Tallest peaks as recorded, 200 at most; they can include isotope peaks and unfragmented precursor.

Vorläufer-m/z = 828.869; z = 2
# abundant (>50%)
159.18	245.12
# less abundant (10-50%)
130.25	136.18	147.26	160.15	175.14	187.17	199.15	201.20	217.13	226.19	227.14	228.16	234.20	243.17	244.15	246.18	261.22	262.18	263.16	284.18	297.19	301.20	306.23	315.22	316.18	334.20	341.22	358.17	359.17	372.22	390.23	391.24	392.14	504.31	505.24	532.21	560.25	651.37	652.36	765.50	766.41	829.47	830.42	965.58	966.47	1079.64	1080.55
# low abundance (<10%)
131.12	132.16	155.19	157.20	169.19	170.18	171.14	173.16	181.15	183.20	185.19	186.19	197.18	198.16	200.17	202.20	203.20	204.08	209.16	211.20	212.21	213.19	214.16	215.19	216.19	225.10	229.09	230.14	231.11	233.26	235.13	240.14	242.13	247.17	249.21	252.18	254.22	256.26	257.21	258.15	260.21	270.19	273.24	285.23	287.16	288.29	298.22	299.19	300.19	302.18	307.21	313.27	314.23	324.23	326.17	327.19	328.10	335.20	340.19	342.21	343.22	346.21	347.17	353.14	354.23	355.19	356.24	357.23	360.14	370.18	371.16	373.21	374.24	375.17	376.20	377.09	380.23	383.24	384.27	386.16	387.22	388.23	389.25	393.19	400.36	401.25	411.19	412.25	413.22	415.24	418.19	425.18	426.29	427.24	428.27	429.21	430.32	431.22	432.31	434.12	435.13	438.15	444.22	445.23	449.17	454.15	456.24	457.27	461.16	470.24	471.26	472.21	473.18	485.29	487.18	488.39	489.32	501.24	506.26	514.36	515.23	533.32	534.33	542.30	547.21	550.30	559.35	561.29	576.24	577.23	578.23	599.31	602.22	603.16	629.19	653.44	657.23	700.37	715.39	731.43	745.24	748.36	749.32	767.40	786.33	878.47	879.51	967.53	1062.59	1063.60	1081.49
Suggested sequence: EDFWNSINFNENK
Confidence: firm
Competing matches: -
Chemical formula: C74H101N19O25
Explained intensity: 28%
Taxon: Apis mellifera
Peak labels: 147.26 -> y(1) | 159.18 -> W immonium | 217.13 -> a(2) | 227.14 -> b(2)-H2O | 243.17 -> y(2)-H2O | 244.15 -> y(2)-NH3 | 245.12 -> b(2) | 261.22 -> y(2) | 372.22 -> y(3)-H2O | 374.24 -> b(3)-H2O | 390.23 -> y(3) | 392.14 -> b(3) | 504.31 -> y(4) | 550.30 -> a(4) | 560.25 -> b(4)-H2O | 651.37 -> y(5) | 765.50 -> y(6) | 766.41 -> y(6) isotope | 878.47 -> y(7) | 965.58 -> y(8) | 1079.64 -> y(9)

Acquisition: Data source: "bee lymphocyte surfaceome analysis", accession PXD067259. Organism(s): Apis mellifera. Digestion enzyme: trypsin. Precursors were fragmented using HCD; instrument: Orbitrap Exploris 240. Fragment masses are of low resolution, good to about 0.5 m/z.